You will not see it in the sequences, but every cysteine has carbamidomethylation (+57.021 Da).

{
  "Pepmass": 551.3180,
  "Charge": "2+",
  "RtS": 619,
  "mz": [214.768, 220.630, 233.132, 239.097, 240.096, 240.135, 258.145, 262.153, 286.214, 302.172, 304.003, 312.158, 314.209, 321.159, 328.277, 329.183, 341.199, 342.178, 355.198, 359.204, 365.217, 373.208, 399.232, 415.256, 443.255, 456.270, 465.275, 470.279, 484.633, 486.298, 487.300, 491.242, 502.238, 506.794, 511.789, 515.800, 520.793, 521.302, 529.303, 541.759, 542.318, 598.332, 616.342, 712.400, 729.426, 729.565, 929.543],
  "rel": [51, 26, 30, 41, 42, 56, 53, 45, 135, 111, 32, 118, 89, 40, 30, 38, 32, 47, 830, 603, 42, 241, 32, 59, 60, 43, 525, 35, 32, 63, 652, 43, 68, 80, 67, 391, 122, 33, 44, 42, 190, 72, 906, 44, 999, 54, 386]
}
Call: ATK[Lactyl]LEKPSR
Match confidence: moderate, 75%
Precursor neutral mass: 1100.621 Da
Fragment ions: internal EK-H2O (240.135); internal EK (258.145); y(2) (262.153); internal K[Lactyl]L-CO (286.214); internal TK[Lactyl] (302.172); internal K[Lactyl]L (314.209); y(3)-NH3 (342.178); b(3)-H2O (355.198); y(3) (359.204); y(6)++ (365.217); b(3) (373.208); internal TK[Lactyl]L (415.256); y(7)-H2O++ (456.270); y(7)++ (465.275); b(4) (486.298); y(4) (487.300); y(8)-H2O++ (506.794); y(8)++ (515.800); precursor-H2O++ (542.318); y(5)-H2O (598.332); y(5) (616.342); y(6)-NH3 (712.400); y(6) (729.426); y(7) (929.543)

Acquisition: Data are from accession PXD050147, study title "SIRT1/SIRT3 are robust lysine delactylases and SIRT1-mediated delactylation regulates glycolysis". The sample is from Homo sapiens. Conditions of this sample: strain: HepG2; material: cells; health: hepatoblastoma; genotype: SIRT1 knockout; extract: lysine lactylation peptide enrichment (pan anti-Kla). Digestion of the proteins employed trypsin. Run on Q Exactive HF, fragmented with HCD.